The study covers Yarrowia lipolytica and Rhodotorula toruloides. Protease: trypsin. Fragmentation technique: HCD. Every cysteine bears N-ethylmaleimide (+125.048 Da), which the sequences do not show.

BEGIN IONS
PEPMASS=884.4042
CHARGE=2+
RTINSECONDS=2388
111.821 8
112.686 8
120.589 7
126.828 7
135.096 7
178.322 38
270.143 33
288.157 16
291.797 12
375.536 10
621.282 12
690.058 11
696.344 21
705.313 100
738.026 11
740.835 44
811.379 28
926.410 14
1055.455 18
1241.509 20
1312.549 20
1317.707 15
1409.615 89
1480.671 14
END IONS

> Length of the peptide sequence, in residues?
Residue count: 17.

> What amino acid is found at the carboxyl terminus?
R, arginine.

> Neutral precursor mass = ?
Using (m/z − 1.00728) × 2, the mass is 1766.794 Da.

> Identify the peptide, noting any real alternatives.
SSIAPAWEDDHNVGGGR
Estimated confidence: 99%

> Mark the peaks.
b3-H2O 270.14
b3 288.16
y7 696.34
y13++ 705.31
y14++ 740.84
y8 811.38
y9 926.41
y10 1055.46
y11 1241.51
y12 1312.55
y13 1409.62
y14 1480.67

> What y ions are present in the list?
y7, y8, y9, y10, y11, y12, y13 and y14.

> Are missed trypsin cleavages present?
No, none.

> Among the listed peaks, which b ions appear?
b3.

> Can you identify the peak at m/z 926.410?
m/z 926.410, ion y9, the last 9 residues (DDHNVGGGR), charge 1+.